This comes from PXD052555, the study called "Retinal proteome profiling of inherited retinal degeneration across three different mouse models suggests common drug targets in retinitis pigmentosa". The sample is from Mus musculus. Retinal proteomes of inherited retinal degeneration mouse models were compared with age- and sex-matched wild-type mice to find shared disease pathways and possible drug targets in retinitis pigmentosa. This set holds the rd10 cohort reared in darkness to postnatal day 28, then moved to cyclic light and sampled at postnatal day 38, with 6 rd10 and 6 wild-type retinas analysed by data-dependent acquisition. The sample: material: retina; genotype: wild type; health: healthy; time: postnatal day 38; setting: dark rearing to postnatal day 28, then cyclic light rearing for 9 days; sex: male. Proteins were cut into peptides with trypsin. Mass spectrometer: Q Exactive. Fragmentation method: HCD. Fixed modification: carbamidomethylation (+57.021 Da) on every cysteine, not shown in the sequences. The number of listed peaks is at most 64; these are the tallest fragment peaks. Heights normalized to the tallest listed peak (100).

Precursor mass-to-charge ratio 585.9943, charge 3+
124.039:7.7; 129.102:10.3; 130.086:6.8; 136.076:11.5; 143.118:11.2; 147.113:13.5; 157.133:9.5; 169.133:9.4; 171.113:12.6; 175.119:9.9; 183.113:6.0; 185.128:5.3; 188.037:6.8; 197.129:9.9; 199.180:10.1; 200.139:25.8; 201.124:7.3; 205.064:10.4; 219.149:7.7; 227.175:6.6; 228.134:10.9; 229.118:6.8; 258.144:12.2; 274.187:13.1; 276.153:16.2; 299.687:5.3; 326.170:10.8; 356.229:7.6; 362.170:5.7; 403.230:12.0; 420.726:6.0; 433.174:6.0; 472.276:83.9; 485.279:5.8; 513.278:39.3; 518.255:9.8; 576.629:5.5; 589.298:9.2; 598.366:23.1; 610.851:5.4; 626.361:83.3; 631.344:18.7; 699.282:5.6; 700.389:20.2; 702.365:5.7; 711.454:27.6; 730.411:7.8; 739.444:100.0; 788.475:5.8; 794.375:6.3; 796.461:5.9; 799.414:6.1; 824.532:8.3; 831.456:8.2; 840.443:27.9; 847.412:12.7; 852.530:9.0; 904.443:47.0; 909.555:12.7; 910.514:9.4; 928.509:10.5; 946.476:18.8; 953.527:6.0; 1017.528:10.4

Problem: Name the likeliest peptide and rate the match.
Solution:
  GRDLAILLGM[+15.9949]LDPVEK, near certain, 99%

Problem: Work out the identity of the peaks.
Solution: 129.102 y1-H2O, 130.086 y1-NH3, 143.118 int LG-CO, 147.113 y1, 157.133 int LA-CO, 169.133 int PV-CO, 171.113 int LG, 185.128 int LA, 197.129 int PV, 199.180 int IL-CO, 201.124 int DL-CO, 205.064 int GM[+15.9949], 227.175 int IL, 229.118 int DL, 258.144 y2-H2O, 276.153 y2, 326.170 int LDP, 433.174 int GM[+15.9949]LD, 472.276 y4, 513.278 b5, 598.366 a6, 626.361 b6, 700.389 y6, 711.454 a7, 739.444 b7, 824.532 a8, 840.443 y8-CH4SO, 852.530 b8, 904.443 y8, 909.555 b9, 953.527 y9-CH4SO, 1017.528 y9

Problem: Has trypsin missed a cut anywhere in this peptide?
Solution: 1 left uncut: after R2.

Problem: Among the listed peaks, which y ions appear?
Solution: y1, y2, y4, y6, y8 and y9.